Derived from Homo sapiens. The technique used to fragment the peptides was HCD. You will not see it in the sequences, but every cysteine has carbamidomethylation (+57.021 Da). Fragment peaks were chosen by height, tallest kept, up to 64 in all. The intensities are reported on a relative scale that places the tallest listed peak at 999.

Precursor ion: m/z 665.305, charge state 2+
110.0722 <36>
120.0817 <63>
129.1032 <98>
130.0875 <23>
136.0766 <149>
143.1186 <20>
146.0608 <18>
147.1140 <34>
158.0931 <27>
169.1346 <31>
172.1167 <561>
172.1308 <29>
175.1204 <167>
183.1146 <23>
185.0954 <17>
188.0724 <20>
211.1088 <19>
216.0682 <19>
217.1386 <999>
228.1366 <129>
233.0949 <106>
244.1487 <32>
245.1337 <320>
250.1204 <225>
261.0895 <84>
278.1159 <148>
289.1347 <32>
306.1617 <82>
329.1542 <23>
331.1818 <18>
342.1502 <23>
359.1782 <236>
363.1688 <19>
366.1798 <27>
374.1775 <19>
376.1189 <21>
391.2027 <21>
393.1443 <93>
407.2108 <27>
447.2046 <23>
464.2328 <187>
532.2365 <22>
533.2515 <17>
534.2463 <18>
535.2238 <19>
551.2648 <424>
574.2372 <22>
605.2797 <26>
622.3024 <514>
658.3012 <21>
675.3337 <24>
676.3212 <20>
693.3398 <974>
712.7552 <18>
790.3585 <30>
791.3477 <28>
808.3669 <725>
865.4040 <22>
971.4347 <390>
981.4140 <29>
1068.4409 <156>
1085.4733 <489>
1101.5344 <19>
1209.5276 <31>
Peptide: MLNYDAASGTMR (near certain)
Theoretical neutral mass: 1328.5853 Da
Share of listed intensity explained: 82%
Bond coverage: 10 of 11
Protein's organism: Homo sapiens
Measured neutral mass: 1328.595 Da
Residues whose order the peaks leave open: M1-L2
Annotated peaks: {"y1": 175.1204, "y2": 306.1617, "y3": 407.2108, "y4": 464.2328, "y5": 551.2648, "y6": 622.3024, "y7": 693.3398, "y8": 808.3669, "y9": 971.4347, "y10": 1085.4733, "b2": 245.1337, "b3": 359.1782, "y1-NH3": 158.0931, "y2-NH3": 289.1347, "y4-NH3": 447.2046, "y5-H2O": 533.2515, "y6-NH3": 605.2797, "y7-H2O": 675.3337, "y8-H2O": 790.3585, "y8-NH3": 791.3477, "y10-NH3": 1068.4409, "b3-NH3": 342.1502, "a2": 217.1386, "a3": 331.1818, "internal LN": 228.1366, "internal TM": 233.0949, "internal NY-CO": 250.1204, "internal NY": 278.1159, "internal LNY": 391.2027, "internal NYD": 393.1443, "Imm-Y": 136.0766}